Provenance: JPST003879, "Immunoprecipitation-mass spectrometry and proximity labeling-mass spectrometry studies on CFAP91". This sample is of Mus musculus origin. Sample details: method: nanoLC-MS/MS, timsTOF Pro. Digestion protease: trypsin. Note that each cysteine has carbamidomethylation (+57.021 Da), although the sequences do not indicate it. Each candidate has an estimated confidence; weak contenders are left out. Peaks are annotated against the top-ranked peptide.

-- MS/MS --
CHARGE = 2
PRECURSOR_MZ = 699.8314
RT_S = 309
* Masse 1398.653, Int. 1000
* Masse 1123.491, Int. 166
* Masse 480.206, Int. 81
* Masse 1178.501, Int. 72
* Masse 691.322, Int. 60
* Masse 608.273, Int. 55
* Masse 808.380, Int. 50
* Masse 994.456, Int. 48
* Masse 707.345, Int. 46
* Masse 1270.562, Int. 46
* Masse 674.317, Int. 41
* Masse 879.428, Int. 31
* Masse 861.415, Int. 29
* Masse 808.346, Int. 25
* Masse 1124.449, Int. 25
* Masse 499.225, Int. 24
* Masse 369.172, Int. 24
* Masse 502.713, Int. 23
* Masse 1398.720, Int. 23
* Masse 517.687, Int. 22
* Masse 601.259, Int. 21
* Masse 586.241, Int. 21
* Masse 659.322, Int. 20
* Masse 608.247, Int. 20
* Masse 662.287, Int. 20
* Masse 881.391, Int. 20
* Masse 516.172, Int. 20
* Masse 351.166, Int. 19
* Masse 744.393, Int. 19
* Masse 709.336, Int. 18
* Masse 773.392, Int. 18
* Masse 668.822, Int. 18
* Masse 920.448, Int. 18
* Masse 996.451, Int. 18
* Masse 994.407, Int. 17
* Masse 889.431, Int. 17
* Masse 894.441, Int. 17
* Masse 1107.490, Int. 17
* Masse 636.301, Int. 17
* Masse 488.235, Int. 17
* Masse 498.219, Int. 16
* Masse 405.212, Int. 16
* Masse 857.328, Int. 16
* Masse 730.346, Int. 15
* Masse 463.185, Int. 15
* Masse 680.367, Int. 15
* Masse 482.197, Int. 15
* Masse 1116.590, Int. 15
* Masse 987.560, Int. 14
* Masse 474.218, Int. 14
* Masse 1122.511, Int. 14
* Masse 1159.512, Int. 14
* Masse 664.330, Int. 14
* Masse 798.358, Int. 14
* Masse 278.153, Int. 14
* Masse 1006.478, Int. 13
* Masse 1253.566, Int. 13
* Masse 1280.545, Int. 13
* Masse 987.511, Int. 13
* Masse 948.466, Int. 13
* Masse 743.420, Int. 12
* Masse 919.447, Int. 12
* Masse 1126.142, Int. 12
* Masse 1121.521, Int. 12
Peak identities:
y(2): 278.153
y(4): 480.206
y(5): 608.273
y(6): 707.345
y(7): 808.380
y(8): 879.428
y(9): 994.456
y(10): 1123.491
y(11): 1270.562
b(3): 405.212
b(8): 919.447
b(9): 1006.478
b(10): 1121.521
y(4)-NH3: 463.185
y(8)-H2O: 861.415
b(6)-H2O: 674.317
b(7)-H2O: 773.392
p-NH3++: 691.322
p: 1398.653
Best match: KFEDATVQSDMK
Estimated confidence: high, 99%
Modifications: none
Calculated mass: 1397.6497 Da
Precursor mass error: -1.0 ppm
Observed mass: 1397.648 Da
Stretches of unproven order: M11-K12